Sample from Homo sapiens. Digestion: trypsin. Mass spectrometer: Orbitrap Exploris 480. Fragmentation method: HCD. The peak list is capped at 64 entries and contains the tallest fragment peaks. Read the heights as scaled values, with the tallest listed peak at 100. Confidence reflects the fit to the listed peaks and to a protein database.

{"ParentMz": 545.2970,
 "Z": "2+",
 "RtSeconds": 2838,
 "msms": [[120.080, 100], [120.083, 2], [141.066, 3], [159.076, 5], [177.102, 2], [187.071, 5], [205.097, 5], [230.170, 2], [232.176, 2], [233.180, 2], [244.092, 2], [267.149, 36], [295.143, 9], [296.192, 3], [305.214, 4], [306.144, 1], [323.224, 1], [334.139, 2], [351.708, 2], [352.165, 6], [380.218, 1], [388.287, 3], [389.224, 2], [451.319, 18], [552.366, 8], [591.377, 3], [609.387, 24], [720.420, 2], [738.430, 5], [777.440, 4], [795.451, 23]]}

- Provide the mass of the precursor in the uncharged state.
  (m/z − 1.00728) × 2 = 1088.579 Da.

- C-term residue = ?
  Lysine, i.e. K.

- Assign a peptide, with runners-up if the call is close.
  FFGEGTK(+304.21) (very strong)

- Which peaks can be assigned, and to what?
  imm(F)	120.080
a2	267.149
y3	609.387
y5	795.451
y1	451.319
b2	295.143
y2	552.366
b3	352.165
int. FG	205.097
y4	738.430
int. GE	187.071
int. GT	159.076
cleaved tag	305.214
y5-H2O	777.440
y3-H2O	591.377
int. GT-H2O	141.066
y4-H2O	720.420
int. FGE	334.139
y5-H2O++	389.224
int. GEG	244.092
int. FG-CO	177.102

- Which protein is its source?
  Apolipoprotein B-100 (APOB, P04114), residues 298 to 304.

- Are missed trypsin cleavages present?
  It has none.

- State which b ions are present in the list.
  b2 and b3.